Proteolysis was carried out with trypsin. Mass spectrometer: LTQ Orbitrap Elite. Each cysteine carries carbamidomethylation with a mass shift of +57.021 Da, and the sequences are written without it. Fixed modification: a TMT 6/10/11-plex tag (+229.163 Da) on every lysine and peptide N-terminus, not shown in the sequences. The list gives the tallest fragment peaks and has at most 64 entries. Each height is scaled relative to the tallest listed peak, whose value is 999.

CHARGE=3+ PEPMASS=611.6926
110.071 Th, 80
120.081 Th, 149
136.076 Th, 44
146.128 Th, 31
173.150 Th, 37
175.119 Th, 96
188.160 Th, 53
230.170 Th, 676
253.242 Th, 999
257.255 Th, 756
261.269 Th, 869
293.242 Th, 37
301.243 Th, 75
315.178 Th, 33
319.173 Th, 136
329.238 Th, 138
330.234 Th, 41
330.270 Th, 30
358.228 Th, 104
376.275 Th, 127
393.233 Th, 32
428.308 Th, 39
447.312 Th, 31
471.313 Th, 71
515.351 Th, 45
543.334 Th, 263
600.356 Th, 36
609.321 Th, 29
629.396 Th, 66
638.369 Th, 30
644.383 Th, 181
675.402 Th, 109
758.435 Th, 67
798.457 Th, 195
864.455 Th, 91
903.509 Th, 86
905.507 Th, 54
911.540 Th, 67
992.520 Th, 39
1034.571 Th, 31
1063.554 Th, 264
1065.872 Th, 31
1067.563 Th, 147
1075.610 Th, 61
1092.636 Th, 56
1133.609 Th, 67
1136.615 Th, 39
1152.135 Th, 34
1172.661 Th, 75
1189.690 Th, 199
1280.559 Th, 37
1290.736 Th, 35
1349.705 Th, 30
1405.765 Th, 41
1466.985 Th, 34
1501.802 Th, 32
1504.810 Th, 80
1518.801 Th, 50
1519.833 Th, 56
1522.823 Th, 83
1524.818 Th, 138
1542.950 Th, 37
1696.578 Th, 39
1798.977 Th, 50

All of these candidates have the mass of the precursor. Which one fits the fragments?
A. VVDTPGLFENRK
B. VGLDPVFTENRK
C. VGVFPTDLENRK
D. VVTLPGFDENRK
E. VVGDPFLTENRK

Answer: A

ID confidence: 99%
Interpreted peaks:
| m/z | ion |
|---|---|
| 376.275 | y1 |
| 1092.636 | y7 |
| 1189.690 | y8 |
| 1290.736 | y9 |
| 1405.765 | y10 |
| 329.238 | b1 |
| 428.308 | b2 |
| 543.334 | b3 |
| 644.383 | b4 |
| 798.457 | b6 |
| 911.540 | b7 |
| 515.351 | y2-NH3 |
| 629.396 | y3-NH3 |
| 758.435 | y4-NH3 |
| 905.507 | y5-NH3 |
| 1075.610 | y7-NH3 |
| 1172.661 | y8-NH3 |
| 301.243 | a1 |
| 120.081 | immonium F |
| 230.170 | intact tag |